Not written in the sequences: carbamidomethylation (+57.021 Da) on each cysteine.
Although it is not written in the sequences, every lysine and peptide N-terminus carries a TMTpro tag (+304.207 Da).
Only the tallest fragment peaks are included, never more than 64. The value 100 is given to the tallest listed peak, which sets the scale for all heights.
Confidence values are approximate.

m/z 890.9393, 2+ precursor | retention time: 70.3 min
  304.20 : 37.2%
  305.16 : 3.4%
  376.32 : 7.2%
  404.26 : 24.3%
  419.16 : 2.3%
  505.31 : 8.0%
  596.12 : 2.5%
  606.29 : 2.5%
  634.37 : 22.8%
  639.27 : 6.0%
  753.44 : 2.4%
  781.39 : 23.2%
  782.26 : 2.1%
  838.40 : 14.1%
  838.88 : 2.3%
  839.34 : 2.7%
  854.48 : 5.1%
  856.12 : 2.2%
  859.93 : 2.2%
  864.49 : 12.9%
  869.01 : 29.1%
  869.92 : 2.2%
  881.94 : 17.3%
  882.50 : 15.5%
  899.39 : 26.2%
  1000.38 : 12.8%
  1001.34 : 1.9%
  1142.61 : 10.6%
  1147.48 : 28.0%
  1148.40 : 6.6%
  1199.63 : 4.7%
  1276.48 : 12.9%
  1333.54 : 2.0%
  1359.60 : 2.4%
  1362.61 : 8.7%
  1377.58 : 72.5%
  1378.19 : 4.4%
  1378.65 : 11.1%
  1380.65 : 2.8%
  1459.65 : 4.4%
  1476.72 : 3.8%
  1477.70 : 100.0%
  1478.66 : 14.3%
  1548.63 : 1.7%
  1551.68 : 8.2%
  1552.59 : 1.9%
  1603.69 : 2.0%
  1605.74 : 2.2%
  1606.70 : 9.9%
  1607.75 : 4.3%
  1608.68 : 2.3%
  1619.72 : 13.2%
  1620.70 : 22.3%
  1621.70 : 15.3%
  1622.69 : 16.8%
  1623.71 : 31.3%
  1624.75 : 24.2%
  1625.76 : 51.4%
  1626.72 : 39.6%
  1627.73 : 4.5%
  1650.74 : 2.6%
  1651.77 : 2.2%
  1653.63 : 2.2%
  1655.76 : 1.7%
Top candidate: VTEFTPYGYDER [99%]
Mods: only the fixed ones
Chemical formula: C75[13C]7H118N16[15N]2O26
Error: +0.0 ppm
From protein: Protein containing aminopeptidase domain (KY5_0152c, A0A291Q0F9)
Protein positions: 278-289
Precursor neutral mass: 1779.864 Da
Order not fixed by the main ion series: P6-Y7
Ions assigned: y2 304.20 | a1 376.32 | b1 404.26 | y3 419.16 | b2 505.31 | a3 606.29 | b3 634.37 | y5 639.27 | a4 753.44 | b4 781.39 | b4+i 782.26 | a5 854.48 | b5-H2O 864.49 | parent-H2O(2+) 881.94 | b5 882.50 | y7 899.39 | y8 1000.38 | y8+i 1001.34 | b7 1142.61 | y9 1147.48 | y9+i 1148.40 | b8 1199.63 | y10 1276.48 | y11-H2O 1359.60 | b9 1362.61 | y11 1377.58 | b10-H2O 1459.65 | b10 1477.70 | b10+i 1478.66 | b11 1606.70 | b11+i 1607.75

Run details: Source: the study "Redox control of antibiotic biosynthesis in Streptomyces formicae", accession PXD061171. The biological material was derived from Streptomyces formicae. Sample details: material: whole-cell biomass; medium: SFM agar; time: 5 days growth. Cleavage enzyme: trypsin. Instrument used: Orbitrap Eclipse. Fragmentation used: CID. Fragment masses are of low resolution, good to about 0.5 m/z.